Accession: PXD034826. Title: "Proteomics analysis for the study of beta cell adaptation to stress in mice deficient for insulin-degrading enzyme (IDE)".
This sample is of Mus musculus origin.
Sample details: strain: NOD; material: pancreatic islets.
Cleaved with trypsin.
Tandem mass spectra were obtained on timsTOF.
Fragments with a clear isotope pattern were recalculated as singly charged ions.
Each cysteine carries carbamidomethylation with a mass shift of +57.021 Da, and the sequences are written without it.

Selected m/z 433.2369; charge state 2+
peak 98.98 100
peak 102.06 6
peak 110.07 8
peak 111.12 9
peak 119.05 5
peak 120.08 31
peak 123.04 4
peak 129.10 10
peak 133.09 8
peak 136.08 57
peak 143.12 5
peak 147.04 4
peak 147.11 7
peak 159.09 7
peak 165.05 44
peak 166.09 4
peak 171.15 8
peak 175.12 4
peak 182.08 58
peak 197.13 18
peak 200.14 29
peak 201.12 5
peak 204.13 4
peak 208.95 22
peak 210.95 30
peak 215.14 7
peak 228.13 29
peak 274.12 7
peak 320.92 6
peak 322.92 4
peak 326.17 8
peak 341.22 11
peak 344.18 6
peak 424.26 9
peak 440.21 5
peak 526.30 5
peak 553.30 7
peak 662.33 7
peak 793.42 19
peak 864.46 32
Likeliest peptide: NILTEIY
Assignment confidence: more likely than not
Measured neutral mass: 864.459 Da
Labelled peaks: 182.08 y1, 228.13 b2, 341.22 b3, 424.26 b4-H2O, 553.30 b5-H2O, 200.14 a2, 326.17 int. LTE-H2O, 344.18 int. LTE, 102.06 immonium E, 136.08 immonium Y